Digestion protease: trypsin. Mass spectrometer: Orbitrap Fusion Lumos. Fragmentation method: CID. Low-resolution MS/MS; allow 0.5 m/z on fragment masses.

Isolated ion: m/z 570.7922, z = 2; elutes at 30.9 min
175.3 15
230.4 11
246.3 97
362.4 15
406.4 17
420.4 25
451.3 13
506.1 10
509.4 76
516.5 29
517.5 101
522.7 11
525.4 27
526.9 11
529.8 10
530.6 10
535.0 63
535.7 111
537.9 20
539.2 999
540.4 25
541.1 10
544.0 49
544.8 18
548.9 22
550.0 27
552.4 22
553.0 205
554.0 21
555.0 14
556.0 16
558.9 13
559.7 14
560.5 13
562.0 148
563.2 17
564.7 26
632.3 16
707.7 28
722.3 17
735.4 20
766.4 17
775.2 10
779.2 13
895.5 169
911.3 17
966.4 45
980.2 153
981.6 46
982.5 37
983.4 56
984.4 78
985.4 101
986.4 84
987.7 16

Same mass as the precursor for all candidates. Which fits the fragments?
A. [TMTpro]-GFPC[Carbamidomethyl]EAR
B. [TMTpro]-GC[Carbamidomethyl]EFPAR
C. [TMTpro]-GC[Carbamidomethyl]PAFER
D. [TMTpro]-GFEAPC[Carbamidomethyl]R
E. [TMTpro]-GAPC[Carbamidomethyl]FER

The answer is A, [TMTpro]-GFPC[Carbamidomethyl]EAR.

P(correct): 98%
Annotation:
  246.3 y2
  509.4 b2
  895.5 b5
  966.4 b6
  517.5 y4-H2O
  562.0 prec-H2O++